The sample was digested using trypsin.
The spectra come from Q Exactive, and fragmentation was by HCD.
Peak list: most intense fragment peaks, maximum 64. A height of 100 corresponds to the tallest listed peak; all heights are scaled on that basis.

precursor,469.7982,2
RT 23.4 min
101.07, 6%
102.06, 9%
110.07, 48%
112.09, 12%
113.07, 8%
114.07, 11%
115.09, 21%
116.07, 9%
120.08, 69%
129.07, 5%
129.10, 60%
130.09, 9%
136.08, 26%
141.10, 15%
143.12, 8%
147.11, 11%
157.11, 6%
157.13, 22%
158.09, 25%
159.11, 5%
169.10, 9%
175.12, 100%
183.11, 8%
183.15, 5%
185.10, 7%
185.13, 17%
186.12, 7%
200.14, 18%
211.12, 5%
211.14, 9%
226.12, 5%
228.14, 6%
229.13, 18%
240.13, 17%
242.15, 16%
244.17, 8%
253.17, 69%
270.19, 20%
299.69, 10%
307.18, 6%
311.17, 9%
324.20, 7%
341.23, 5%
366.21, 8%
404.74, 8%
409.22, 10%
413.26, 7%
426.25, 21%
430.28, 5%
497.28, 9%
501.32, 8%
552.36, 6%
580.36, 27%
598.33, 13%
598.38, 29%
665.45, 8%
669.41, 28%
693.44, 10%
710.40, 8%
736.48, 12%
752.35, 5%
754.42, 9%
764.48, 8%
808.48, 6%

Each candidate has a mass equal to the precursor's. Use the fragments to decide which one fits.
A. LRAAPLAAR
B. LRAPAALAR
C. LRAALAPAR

Choice B (LRAPAALAR). The counts of b and y ions that match are 10 for A, 12 for B and 9 for C.

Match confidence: secure
Marked peaks: 112.09 is imm R-NH3, 157.11 is y1-H2O, 158.09 is y1-NH3, 175.12 is y1, 229.13 is y2-NH3, 240.13 is int. APA, 253.17 is b2-NH3, 270.19 is b2, 299.69 is y6++, 311.17 is int. APAA, 324.20 is b3-NH3, 341.23 is b3, 404.74 is y8-NH3++, 413.26 is y8++, 430.28 is y4, 501.32 is y5, 552.36 is a6, 580.36 is b6, 598.38 is y6, 665.45 is a7, 669.41 is y7, 693.44 is b7, 736.48 is a8, 764.48 is b8, 808.48 is y8-NH3